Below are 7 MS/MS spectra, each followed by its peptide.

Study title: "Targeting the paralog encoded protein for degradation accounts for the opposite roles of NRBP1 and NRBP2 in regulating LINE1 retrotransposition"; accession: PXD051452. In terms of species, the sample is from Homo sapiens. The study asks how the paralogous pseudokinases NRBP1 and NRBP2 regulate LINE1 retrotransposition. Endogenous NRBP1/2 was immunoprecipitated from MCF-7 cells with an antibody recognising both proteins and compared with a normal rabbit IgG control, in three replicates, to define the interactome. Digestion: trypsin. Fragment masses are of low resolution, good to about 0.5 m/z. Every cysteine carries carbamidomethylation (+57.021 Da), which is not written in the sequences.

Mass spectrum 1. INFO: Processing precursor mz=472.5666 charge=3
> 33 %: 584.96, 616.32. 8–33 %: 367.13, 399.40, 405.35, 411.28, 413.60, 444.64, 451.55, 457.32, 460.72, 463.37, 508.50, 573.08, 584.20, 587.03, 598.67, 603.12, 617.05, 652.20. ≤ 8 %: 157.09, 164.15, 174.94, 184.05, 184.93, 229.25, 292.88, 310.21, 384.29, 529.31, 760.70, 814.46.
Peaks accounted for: 444.64: y6++; 508.50: y7++ +K; 573.08: y8++ +E; 616.32: y9++ +S; 411.28: y9+++; 652.20: y10++ +A; 184.93: b2 +LA; 529.31: b5 +SEK; 457.32: b8-H2O++
Leading candidate: LASEKHQHM[Oxidation]YR
Match confidence: 0.99
Molecular formula: C60H94N20O18S
Protein: Carnitine O-palmitoyltransferase 1, liver isoform (CPT1A, P50416)
Location: 635-645
Precursor neutral mass: 1414.678 Da

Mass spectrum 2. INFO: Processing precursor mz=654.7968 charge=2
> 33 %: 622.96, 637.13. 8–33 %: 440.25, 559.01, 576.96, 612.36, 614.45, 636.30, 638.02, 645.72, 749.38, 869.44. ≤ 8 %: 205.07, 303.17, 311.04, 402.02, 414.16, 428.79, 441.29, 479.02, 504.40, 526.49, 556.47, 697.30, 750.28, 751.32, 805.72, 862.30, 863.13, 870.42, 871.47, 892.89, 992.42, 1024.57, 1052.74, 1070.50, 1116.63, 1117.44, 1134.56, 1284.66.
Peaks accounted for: 303.17: y2 +QR; 440.25: y3 +H; 612.36: y5 +GD; 749.38: y6 +H; 205.07: b2 +M[Oxidation]G; 697.30: b7; 869.44: b9 +GD; 1134.56: b11 +HQ; 1116.63: b11-H2O; 559.01: b11-H2O++; 645.72: precursor-H2O++; 441.29: y3 isotope; 750.28: y6 isotope; 870.42: b9 isotope
Leading candidate: M[Oxidation]GNGALHGDHQR
Match confidence: 0.99
Molecular formula: C51H81N21O18S
Protein: Complement C1q tumor necrosis factor-related protein 3 (C1QTNF3, Q9BXJ4)
Location: 222-233
Precursor neutral mass: 1307.579 Da

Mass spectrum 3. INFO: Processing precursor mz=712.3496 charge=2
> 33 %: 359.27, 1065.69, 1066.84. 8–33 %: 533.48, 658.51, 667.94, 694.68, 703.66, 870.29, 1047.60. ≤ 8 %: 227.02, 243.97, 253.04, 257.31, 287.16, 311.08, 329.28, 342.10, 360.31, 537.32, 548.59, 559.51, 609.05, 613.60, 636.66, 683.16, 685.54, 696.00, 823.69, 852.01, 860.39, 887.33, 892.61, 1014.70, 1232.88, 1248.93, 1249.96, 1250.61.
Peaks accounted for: 537.32: y4; 1065.69: y10; 533.48: y10++; 359.27: b3 +RSD; 887.33: b9; 1047.60: y10-H2O; 1250.61: y12-NH3; 227.02: b2-NH3; 870.29: b9-NH3; 703.66: precursor-H2O++; 360.31: b3 isotope; 1066.84: y10 isotope
Leading candidate: RSDPGTSGEAYKR
Match confidence: 0.90
Molecular formula: C58H94N20O22
Protein: Presenilin-associated rhomboid-like protein, mitochondrial (PARL, Q9H300)
Location: 64-76
Precursor neutral mass: 1422.685 Da

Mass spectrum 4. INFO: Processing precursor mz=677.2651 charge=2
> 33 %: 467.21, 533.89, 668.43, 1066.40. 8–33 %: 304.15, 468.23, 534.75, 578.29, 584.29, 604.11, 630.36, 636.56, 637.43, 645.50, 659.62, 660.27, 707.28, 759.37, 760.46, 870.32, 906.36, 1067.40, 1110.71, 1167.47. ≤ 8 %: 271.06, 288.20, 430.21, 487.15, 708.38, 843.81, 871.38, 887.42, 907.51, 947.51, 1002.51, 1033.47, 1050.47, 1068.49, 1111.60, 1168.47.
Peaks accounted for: 304.15: y2 +ER; 467.21: y3 +Y; 630.36: y4 +Y; 759.37: y5 +E; 906.36: y6 +M[Oxidation]; 1066.40: y7 +C; 533.89: y7++; 1167.47: y8 +T; 584.29: y8++; 288.20: b2 +WT; 887.42: b6; 1050.47: b7 +Y; 271.06: b2-NH3; 430.21: b3-H2O; 668.43: precursor-H2O++; 468.23: y3 isotope; 760.46: y5 isotope; 907.51: y6 isotope; 1067.40: y7 isotope; 1168.47: y8 isotope
Leading candidate: WTCM[Oxidation]EYYER
Match confidence: 0.99
Molecular formula: C59H80N14O19S2
Protein: TSC22 domain family protein 2 (TSC22D2, O75157)
Location: 180-188
Precursor neutral mass: 1352.516 Da

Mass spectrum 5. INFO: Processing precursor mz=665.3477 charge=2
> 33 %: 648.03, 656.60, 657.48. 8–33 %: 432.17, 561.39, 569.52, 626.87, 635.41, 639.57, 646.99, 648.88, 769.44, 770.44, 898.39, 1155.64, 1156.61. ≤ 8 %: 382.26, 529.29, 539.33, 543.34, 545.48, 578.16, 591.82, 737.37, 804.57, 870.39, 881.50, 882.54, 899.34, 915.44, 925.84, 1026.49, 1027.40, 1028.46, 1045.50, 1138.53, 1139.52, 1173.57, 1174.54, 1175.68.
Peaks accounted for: 432.17: y3 +KER; 561.39: y4 +E; 1045.50: y8; 1173.57: y9 +Q; 769.44: b6; 898.39: b7 +E; 1026.49: b8 +K; 1155.64: b9 +E; 543.34: y4-H2O; 1028.46: y8-NH3; 1156.61: y9-NH3; 382.26: b3-NH3; 881.50: b7-NH3; 1138.53: b9-NH3; 870.39: a7; 656.60: precursor-H2O++; 770.44: b6 isotope; 899.34: b7 isotope
Leading candidate: RQNLQEEKER
Match confidence: 0.99
Molecular formula: C53H92N20O20
Protein: FAS-associated factor 2 (FAF2, Q96CS3)
Location: 336-345
Precursor neutral mass: 1328.681 Da

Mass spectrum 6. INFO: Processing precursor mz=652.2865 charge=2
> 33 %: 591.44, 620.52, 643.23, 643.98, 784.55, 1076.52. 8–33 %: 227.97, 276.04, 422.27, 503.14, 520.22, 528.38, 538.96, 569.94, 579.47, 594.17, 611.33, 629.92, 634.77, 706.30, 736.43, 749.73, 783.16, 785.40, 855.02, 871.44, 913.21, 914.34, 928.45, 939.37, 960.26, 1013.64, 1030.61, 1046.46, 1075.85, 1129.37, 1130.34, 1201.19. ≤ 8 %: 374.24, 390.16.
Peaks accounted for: 784.55: y6; 913.21: y7 +E; 1076.52: y8 +Y; 538.96: y8++; 227.97: b2 +IN; 520.22: b4 +YE; 736.43: b6 +ES; 1129.37: b9 +M[Oxidation]M[Oxidation]V; 374.24: b3-NH3; 503.14: b4-NH3; 643.23: precursor-H2O++; 785.40: y6 isotope
Leading candidate: INYEESM[Oxidation]M[Oxidation]VR
Match confidence: 0.99
Molecular formula: C53H86N14O20S2
Protein: Neuroguidin (NGDN, Q8NEJ9)
Location: 239-248
Precursor neutral mass: 1302.558 Da

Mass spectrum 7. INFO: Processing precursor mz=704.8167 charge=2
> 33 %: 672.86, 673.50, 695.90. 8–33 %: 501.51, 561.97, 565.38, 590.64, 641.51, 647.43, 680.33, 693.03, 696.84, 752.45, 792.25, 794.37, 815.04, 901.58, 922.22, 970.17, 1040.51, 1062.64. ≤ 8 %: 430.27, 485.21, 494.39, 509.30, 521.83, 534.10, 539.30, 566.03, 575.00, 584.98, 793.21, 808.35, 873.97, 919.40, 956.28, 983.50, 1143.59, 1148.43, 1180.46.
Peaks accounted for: 565.38: y4; 680.33: y5 +D; 922.22: y7 +EL; 1180.46: y9 +EE; 590.64: y9++; 647.43: y10++ +L; 695.90: precursor-H2O++
Leading candidate: DLEEELDM[Oxidation]KDR
Match confidence: 0.99
Molecular formula: C56H93N15O25S
Protein: Unconventional myosin-Vc (MYO5C, Q9NQX4)
Location: 1319-1329
Precursor neutral mass: 1407.619 Da